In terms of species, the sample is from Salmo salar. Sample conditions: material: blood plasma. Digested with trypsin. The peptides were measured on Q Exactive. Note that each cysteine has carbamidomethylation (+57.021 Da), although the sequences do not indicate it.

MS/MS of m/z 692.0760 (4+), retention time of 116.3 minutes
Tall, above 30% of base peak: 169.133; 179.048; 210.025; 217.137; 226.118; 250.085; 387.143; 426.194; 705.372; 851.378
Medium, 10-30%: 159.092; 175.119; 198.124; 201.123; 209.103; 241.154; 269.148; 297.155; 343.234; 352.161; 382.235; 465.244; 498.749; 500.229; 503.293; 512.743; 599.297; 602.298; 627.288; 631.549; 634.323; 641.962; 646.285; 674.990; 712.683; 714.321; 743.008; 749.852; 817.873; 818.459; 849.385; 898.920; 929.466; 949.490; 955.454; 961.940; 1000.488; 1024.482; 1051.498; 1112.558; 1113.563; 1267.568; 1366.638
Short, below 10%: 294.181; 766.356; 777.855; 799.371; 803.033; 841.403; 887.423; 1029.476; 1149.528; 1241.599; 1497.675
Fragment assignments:
mz,ion
179.048,y1
217.137,a2
250.085,y2
297.155,internal-PQA
352.161,internal-VHD
387.143,y3
426.194,y7++
465.244,internal-HDVL
500.229,y4
599.297,y5
646.285,internal-PQASFD
714.321,y6
749.852,b13++
817.873,y14++
849.385,b15-NH3++
851.378,y7
1051.498,y9
1267.568,y11
1366.638,y12
1497.675,y13
Sequence: IMPQASFDQLHMVSETVHDVLHAC
How sure: confident
Not ruled out: none
Mods: only the fixed ones | Observed mass: 2764.275 Da | Peptide ends: one end was not made by the enzyme